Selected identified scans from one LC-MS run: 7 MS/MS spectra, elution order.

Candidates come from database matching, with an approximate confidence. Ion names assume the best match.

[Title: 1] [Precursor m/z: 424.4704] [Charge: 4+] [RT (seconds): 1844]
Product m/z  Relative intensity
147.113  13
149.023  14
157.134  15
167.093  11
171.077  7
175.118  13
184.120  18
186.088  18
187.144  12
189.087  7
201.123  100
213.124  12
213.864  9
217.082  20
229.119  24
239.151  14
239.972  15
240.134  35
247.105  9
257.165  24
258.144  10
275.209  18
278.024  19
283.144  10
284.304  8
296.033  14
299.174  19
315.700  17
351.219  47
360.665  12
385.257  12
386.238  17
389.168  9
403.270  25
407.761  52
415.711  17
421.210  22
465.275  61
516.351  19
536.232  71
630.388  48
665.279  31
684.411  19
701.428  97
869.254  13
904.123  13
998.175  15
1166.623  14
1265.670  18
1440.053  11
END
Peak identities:
147.113	y1
275.209	y2
403.270	y3
516.351	y4
630.388	y5
315.700	y5^2
701.428	y6
351.219	y6^2
407.761	y7^2
465.275	y8^2
258.144	b2
421.210	b3
536.232	b4
665.279	b5
385.257	y3-H2O
386.238	y3-NH3
684.411	y6-NH3
240.134	b2-H2O
186.088	internal AN
189.087	internal TD-CO
201.123	internal DL-CO
217.082	internal TD
229.119	internal DL
299.174	internal LAN
ID: KEYDETDLANIQKK [secure, 99%]
Modified residues: none; Molecular formula: C73H119N19O27; Protein: F9L1.21 protein (At1g15270, Q9XI42); Residues whose order the peaks leave open: K1-E2

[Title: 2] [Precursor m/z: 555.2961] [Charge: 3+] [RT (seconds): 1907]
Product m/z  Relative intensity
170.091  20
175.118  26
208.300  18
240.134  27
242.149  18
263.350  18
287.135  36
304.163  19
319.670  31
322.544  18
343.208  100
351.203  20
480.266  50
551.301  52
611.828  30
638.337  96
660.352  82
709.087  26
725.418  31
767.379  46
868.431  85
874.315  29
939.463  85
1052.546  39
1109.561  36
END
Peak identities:
175.118	y1
343.208	y3
480.266	y4
551.301	y5
638.337	y6
319.670	y6^2
767.379	y7
868.431	y8
939.463	y9
1052.546	y10
1109.561	y11
611.828	y12^2
660.352	y13^2
725.418	b7
240.134	b2-H2O
242.149	internal GLA
ID: KESPLGLATESAHPAR [secure, 99%]
Modified residues: none; Molecular formula: C71H118N22O24; Residues whose order the peaks leave open: K1-S3, P14-A15

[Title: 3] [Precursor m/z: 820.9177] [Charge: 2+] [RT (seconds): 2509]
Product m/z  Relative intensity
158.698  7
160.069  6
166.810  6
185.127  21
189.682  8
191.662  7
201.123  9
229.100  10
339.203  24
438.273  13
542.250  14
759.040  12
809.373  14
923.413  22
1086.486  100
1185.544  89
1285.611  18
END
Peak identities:
809.373	y6
923.413	y7
1086.486	y8
1185.544	y9
185.127	b2
339.203	b4-H2O
201.123	internal TV
ID: IAATVVYNEYINDR [probable, 90%]
Modified residues: none; Molecular formula: C73H113N19O24; Residues whose order the peaks leave open: I1-A2, A3-V5, E9-R14

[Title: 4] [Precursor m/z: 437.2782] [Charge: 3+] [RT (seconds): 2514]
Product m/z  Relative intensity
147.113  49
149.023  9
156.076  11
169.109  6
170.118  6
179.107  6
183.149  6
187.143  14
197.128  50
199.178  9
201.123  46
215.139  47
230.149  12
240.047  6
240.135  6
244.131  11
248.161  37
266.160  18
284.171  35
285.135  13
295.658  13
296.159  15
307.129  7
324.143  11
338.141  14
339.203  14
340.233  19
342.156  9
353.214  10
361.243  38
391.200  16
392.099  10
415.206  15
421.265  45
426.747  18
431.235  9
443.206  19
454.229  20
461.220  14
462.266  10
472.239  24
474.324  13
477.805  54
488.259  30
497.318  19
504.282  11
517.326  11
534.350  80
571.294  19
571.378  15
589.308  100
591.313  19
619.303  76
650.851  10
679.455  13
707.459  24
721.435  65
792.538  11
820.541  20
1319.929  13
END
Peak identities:
147.113	y1
248.161	y2
361.243	y3
474.324	y4
571.378	y5
421.265	y7^2
477.805	y8^2
534.350	y9^2
230.149	y2-H2O
721.435	b6-H2O
215.139	a2
497.318	internal LIRN
ID: EILIRNPLLTK [secure, 99%]
Modified residues: none; Molecular formula: C60H108N16O16; Residues whose order the peaks leave open: E1-I2, R5-N6
Likely co-fragmented peptide: DLKDFVTGFHK/3 at m/z 436.23, with y2 284.171, b4 472.239, y4 488.259, y5 589.308, b5 619.303

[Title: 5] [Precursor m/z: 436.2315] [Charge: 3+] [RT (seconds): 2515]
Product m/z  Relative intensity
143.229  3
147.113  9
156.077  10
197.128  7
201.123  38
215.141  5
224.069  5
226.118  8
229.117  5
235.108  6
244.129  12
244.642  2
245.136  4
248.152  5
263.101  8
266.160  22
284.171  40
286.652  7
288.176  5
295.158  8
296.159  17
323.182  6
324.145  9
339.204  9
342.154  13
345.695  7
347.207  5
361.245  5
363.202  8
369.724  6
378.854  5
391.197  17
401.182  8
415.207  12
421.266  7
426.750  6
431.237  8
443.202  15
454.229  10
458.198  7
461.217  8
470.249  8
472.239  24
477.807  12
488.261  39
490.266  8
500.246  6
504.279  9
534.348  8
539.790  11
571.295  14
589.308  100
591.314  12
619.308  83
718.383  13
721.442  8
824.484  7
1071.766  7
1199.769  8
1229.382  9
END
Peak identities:
147.113	y1
284.171	y2
431.237	y3
488.261	y4
589.308	y5
295.158	y5^2
539.790	y9^2
229.117	b2
472.239	b4
619.308	b5
718.383	b6
266.160	y2-H2O
470.249	y4-H2O
571.295	y5-H2O
339.204	b3-H2O
454.229	b4-H2O
201.123	a2
591.314	a5
235.108	internal DF-CO
244.129	internal KD
263.101	internal DF
342.154	internal GFH
391.197	internal KDF
443.202	internal TGFH
490.266	internal KDFV
504.279	internal LKDF
ID: DLKDFVTGFHK [secure, 99%]
Modified residues: none; Molecular formula: C61H91N15O17; Protein: Ribosomal RNA-processing protein 17 (At1g11240, A0A654E8Y1); Residues whose order the peaks leave open: D1-L2, K3-D4

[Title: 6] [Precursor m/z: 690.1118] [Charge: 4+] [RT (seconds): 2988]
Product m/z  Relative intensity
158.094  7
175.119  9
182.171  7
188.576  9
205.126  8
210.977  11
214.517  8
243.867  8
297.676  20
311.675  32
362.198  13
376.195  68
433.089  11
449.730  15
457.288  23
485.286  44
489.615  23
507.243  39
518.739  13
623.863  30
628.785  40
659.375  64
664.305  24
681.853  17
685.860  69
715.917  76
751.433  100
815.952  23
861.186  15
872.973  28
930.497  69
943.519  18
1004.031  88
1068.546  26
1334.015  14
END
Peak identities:
175.119	y1
623.863	y11^2
659.375	y12^2
715.917	y13^2
751.433	y14^2
815.952	y15^2
872.973	y16^2
930.497	y17^2
1004.031	y18^2
1068.546	y19^2
485.286	b4
311.675	b5^2
376.195	b6^2
449.730	b7^2
507.243	b8^2
628.785	b10^2
664.305	b11^2
158.094	y1-NH3
457.288	a4
685.860	precursor-NH3^4
ID: RTNLHEFDNEALAFRPILGSMLGR [probable, 90%]
Modified residues: none; Molecular formula: C121H193N37O35S; Protein: SUPPRESSOR-OF-WHITE-APRICOT/SURP RNA-binding domain containing protein 1 (SWAP1, O49570); Residues whose order the peaks leave open: R1-L4, F14-G23

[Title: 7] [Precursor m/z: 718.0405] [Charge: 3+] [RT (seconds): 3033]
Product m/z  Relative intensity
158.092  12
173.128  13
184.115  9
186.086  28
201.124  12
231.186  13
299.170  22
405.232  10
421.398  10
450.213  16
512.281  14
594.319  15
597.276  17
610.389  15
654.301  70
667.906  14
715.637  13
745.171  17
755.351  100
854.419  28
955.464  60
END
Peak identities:
450.213	y4
597.276	y5
654.301	y6
755.351	y7
854.419	y8
955.464	y9
186.086	b2
299.170	b3
512.281	b5
594.319	b6-NH3
158.092	a2
173.128	internal VT-CO
201.124	internal VT
ID: NAINVVLTSADVTVTGFGMSR [probable, 90%]
Modified residues: none; Molecular formula: C92H154N26O31S; Residues whose order the peaks leave open: N1-A2, N4-V5, V6-V12, G18-R21

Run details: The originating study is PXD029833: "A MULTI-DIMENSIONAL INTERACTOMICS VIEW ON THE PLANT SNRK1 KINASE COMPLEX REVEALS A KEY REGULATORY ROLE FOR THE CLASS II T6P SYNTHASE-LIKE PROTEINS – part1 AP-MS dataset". Sample species: Arabidopsis thaliana. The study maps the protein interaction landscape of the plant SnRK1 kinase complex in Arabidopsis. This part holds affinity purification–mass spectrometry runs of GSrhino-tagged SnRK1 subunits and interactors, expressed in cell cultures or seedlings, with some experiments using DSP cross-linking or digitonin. Proteins were digested with trypsin.